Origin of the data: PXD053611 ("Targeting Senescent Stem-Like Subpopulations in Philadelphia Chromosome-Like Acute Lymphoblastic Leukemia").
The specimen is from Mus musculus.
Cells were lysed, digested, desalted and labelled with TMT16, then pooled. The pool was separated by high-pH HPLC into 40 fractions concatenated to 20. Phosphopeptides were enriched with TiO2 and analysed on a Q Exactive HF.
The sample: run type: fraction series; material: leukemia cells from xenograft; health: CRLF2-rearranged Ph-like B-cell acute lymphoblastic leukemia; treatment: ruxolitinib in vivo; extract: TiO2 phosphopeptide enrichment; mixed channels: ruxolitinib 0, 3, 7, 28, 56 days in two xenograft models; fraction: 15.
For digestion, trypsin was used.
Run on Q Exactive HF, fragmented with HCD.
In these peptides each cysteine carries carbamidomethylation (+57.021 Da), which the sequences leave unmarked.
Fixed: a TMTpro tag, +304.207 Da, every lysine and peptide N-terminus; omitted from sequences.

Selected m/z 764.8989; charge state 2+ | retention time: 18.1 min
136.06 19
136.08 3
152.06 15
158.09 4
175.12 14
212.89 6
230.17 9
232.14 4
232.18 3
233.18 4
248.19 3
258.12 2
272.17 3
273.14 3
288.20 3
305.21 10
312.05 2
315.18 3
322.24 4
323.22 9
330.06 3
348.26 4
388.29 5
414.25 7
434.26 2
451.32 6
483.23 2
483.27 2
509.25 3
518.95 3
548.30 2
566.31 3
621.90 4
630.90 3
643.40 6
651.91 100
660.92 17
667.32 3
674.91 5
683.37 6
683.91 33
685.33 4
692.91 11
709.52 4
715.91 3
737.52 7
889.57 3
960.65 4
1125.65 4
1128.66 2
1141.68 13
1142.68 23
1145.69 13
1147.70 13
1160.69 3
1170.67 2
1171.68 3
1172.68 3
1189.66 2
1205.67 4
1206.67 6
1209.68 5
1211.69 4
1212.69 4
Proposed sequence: KM(+15.99)S(+79.97)VM(+15.99)GR, probability 0.90
PTMs: oxidation on M2, phosphorylation on S3 and oxidation on M5
Mass error: +2.1 ppm
Share of listed intensity explained: 12%
From protein: Pogo transposable element with ZNF domain (Pogz, Q8BZH4)
Species: Mus musculus
Measured neutral mass: 1527.783 Da
Order taken from the database: M2-M5
Marked peaks: 158.09 -> y1-17, 175.12 -> y1, 232.14 -> y2, 305.21 -> tag ion, 315.18 -> y3-64, 414.25 -> y4-64, 709.52 -> a1, 715.91 -> p-98^2+, 737.52 -> b1